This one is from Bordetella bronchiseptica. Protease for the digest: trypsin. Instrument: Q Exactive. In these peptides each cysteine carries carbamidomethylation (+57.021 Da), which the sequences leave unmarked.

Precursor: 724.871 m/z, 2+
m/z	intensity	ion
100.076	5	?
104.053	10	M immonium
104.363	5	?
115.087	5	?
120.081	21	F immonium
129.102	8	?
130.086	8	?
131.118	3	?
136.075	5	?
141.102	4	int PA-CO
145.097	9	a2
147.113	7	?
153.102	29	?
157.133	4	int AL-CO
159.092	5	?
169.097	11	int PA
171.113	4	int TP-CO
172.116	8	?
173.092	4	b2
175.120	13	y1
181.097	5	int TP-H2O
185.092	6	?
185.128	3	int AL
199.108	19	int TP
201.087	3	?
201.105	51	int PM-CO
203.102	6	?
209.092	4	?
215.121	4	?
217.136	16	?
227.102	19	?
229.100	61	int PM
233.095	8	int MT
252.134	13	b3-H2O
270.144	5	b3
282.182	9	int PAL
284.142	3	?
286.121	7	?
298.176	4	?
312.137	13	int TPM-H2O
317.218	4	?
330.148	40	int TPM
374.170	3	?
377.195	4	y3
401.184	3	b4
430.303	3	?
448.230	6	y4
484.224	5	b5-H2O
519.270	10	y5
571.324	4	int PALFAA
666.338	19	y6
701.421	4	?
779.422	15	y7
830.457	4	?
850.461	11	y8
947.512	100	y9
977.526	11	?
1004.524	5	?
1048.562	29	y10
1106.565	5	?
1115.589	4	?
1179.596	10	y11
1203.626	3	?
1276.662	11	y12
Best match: ATPMTPALFAAMAR [0.99]
Modified residues: none
Theoretical neutral mass: 1447.7316 Da
Explained intensity: 72%
Bond coverage: 11 of 13
Organism: Bordetella bronchiseptica
Precursor neutral mass: 1447.727 Da
Likely interfering peptide: MLPEFEEAALGLK/2 at m/z 724.38, with 147.113 -> y1, 317.218 -> y3, 430.303 -> y4, 701.421 -> y7, 830.457 -> y8, 977.526 -> y9, 1106.565 -> y10, 1203.626 -> y11